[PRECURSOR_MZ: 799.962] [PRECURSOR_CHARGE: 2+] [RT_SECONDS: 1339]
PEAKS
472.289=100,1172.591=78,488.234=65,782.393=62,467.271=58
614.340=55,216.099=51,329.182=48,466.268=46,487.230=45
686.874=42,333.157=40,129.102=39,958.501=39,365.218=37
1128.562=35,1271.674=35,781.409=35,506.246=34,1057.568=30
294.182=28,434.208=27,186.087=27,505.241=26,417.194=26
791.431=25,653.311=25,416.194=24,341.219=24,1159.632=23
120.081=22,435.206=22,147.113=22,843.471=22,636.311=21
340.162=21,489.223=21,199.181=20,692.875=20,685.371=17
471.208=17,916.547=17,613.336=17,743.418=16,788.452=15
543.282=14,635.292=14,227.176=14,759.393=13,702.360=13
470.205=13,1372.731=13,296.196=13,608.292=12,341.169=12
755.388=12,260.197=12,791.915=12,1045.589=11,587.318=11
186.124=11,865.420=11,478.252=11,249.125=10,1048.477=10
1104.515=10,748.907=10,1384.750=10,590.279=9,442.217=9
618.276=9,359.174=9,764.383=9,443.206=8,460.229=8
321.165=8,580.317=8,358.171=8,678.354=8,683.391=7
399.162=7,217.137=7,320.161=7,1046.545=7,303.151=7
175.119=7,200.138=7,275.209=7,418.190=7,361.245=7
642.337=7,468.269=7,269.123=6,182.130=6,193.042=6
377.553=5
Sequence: IINVNEKNAELTLK (probable, 90%)
Elemental formula: C70H123N19O23 | Theoretical neutral mass: 1597.9039 Da | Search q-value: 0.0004 | Source protein: Archaeal Rqc2 homolog aRqcH (rqcH, Q6LYG3) | Neutral mass: 1597.909 Da | Residues the ladder does not order: N8-L11
Labelled peaks: 686.874 (y12^2); 129.102 (y1-H2O); 341.219 (b3); 1159.632 (y10); 147.113 (y1); 199.181 (a2); 916.547 (y8); 743.418 (y13^2); 788.452 (y7); 227.176 (b2); 260.197 (y2); 1045.589 (y9); 580.317 (y10^2); 361.245 (y3)
Another precursor seems to contribute: TNLVDVDQKDPLSR (2+, m/z 800.42): 175.119 (y1); 216.099 (b2); 329.182 (b3); 472.289 (y4); 543.282 (b5); 587.318 (y5); 843.471 (y7); 958.501 (y8); 1057.568 (y9); 1128.562 (b10); 1172.591 (y10); 1384.750 (y12)

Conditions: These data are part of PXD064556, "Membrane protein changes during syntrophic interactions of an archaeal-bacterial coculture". Species in the dataset: Nitratidesulfovibrio vulgaris str. Hildenborough and Methanococcus maripaludis S2. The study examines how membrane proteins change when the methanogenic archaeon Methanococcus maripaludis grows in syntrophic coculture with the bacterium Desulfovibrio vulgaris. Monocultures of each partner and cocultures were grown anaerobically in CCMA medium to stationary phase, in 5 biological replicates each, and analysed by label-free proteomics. Sample conditions: treatment: monoculture; material: whole cells; medium: CCMA medium, anaerobic, 37 °C; time: stationary phase. Proteins were cut into peptides with trypsin. The mass spectrometer used was Orbitrap Exploris 480, with HCD as the fragmentation method.